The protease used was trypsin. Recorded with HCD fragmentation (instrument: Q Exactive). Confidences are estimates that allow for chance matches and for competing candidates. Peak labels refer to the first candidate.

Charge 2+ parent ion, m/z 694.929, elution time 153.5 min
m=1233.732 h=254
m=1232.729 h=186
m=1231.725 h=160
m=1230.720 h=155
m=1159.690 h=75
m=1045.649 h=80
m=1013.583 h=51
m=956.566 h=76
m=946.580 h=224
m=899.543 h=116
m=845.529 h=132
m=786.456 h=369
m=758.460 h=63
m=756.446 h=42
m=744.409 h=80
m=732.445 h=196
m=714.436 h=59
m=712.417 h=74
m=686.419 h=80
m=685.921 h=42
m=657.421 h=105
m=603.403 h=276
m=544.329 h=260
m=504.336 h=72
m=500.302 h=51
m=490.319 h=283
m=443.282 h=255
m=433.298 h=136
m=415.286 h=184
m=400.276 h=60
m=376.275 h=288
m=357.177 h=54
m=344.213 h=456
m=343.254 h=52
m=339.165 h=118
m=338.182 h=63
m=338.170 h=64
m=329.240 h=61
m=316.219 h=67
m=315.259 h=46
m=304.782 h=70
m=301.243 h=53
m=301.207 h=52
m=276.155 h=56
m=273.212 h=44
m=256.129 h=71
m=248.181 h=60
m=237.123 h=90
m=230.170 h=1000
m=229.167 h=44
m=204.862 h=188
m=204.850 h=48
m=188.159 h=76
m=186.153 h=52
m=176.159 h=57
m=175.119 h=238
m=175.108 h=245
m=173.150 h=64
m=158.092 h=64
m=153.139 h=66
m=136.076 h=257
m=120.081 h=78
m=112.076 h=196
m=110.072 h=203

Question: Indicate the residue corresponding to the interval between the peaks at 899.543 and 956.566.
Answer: The distance between the peaks is 57.023, which fits the residue mass of glycine (G), 57.021.

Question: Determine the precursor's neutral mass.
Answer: Using (m/z − 1.00728) × 2, the mass is 1387.843 Da.

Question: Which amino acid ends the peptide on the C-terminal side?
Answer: Lysine [K].

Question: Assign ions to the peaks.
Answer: 376.275: y1, 433.298: y2, 490.319: y3, 603.403: y4, 732.445: y5, 845.529: y6, 946.580: y7, 1045.649: y8, 344.213: b1, 443.282: b2, 544.329: b3, 786.456: b5, 899.543: b6, 956.566: b7, 1013.583: b8, 714.436: y5-H2O, 316.219: a1, 415.286: a2, 758.460: a5, 685.921: parent-H2O 2+, 686.419: parent-NH3 2+, 357.177: int(ELGG), 230.170: tag ion

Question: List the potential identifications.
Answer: [TMT6plex]-NVTLELGGK[TMT6plex] (confident)

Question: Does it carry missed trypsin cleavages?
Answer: The peptide contains none.

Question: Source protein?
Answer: Aldehyde dehydrogenase 1 (A0A2R4A6S3), residues 260 to 268; it is shared, with other genes numbering 2.

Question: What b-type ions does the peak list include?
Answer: b1, b2, b3, b5, b6, b7 and b8.